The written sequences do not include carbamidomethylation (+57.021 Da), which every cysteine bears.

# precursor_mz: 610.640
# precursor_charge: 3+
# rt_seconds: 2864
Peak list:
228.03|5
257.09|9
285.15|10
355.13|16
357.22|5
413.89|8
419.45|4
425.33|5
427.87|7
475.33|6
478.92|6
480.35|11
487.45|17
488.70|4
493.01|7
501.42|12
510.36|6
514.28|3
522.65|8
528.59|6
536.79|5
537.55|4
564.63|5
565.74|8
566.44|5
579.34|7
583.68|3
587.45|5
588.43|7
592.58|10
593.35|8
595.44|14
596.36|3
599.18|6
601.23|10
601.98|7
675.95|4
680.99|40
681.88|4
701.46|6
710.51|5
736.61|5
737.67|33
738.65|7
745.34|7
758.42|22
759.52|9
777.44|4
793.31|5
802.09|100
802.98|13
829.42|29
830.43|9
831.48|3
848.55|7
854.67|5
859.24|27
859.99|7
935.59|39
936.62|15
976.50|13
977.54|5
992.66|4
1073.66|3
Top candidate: LNEIQ(+0.98)RVFAYDFEGK
Confidence: 95%
Elemental formula: C84H124N20O26; Share of listed intensity explained: 50%; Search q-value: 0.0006
Annotation: 802.09 y13++, 680.99 y11++, 737.67 y12++, 829.42 y7, 859.24 y14++, 758.42 y6, 595.44 y5, 976.50 y8, 501.42 b8++, 480.35 y4, 759.52 y6 isotope, 830.43 y7 isotope, 427.87 b7++, 977.54 y8 isotope, 357.22 b3, 854.67 b7, 675.95 b11++, 596.36 y5 isotope

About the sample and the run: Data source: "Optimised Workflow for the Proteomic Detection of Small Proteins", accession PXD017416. The origin of the sample is Bacillus subtilis subsp. subtilis str. 168. Enzyme used for proteolysis: trypsin. Peptide fragmentation: CID. Fragment m/z values are accurate only to about 0.5.